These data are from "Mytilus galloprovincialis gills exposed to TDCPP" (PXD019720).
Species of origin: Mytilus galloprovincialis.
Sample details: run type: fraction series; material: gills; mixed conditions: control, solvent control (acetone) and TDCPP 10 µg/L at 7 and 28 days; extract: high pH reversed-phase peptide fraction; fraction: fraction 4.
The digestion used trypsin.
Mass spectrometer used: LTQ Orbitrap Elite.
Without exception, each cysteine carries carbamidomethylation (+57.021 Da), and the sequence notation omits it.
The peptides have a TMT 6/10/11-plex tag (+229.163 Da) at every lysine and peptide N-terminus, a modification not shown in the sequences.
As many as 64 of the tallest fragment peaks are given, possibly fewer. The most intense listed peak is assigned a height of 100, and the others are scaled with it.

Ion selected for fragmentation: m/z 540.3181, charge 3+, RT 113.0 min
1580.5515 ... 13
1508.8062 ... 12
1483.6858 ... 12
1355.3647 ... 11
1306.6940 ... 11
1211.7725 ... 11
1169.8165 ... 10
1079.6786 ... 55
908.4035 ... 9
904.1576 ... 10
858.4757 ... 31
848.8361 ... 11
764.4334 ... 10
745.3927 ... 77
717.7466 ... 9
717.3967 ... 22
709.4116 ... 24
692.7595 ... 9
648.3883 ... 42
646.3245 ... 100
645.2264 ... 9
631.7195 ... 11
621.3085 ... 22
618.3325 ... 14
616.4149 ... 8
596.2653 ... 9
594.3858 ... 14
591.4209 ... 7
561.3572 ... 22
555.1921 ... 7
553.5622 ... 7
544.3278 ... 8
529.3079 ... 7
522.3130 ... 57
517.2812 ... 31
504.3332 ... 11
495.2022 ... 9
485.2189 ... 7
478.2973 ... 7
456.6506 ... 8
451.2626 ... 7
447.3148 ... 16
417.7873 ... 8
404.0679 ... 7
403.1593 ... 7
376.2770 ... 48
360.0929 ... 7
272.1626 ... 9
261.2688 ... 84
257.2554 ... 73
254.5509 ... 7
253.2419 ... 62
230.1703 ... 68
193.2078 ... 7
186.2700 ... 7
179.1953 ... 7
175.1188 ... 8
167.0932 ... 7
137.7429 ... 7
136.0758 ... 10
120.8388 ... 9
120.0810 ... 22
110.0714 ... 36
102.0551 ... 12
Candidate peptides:
* TADEVLLSGQK (0.99)
Chemical formula: C65[13C]8H125N15[15N]2O23 | Theoretical neutral mass: 1617.9343 Da | Error: -1.1 ppm | Matched intensity: 37% | Cleavages seen: 8 of 10 | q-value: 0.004 | Observed mass: 1617.932 Da
Ions assigned:
1580.5515 ... 13 (none)
1508.8062 ... 12 (none)
1483.6858 ... 12 (none)
1355.3647 ... 11 (none)
1306.6940 ... 11 (none)
1211.7725 ... 11 (none)
1169.8165 ... 10 (none)
1079.6786 ... 55 (none)
908.4035 ... 9 (none)
904.1576 ... 10 (none)
858.4757 ... 31 (b6)
848.8361 ... 11 (none)
764.4334 ... 10 (none)
745.3927 ... 77 (b5)
717.7466 ... 9 (none)
717.3967 ... 22 (a5)
709.4116 ... 24 (none)
692.7595 ... 9 (none)
648.3883 ... 42 (y4)
646.3245 ... 100 (b4)
645.2264 ... 9 (none)
631.7195 ... 11 (none)
621.3085 ... 22 (none)
618.3325 ... 14 (a4)
616.4149 ... 8 (none)
596.2653 ... 9 (none)
594.3858 ... 14 (none)
591.4209 ... 7 (none)
561.3572 ... 22 (y3)
555.1921 ... 7 (none)
553.5622 ... 7 (none)
544.3278 ... 8 (y3-NH3)
529.3079 ... 7 (none)
522.3130 ... 57 (none)
517.2812 ... 31 (b3)
504.3332 ... 11 (y2)
495.2022 ... 9 (none)
485.2189 ... 7 (none)
478.2973 ... 7 (none)
456.6506 ... 8 (none)
451.2626 ... 7 (none)
447.3148 ... 16 (none)
417.7873 ... 8 (none)
404.0679 ... 7 (none)
403.1593 ... 7 (none)
376.2770 ... 48 (y1)
360.0929 ... 7 (none)
272.1626 ... 9 (none)
261.2688 ... 84 (none)
257.2554 ... 73 (none)
254.5509 ... 7 (none)
253.2419 ... 62 (none)
230.1703 ... 68 (tag ion)
193.2078 ... 7 (none)
186.2700 ... 7 (none)
179.1953 ... 7 (none)
175.1188 ... 8 (none)
167.0932 ... 7 (none)
137.7429 ... 7 (none)
136.0758 ... 10 (none)
120.8388 ... 9 (none)
120.0810 ... 22 (none)
110.0714 ... 36 (none)
102.0551 ... 12 (immonium E)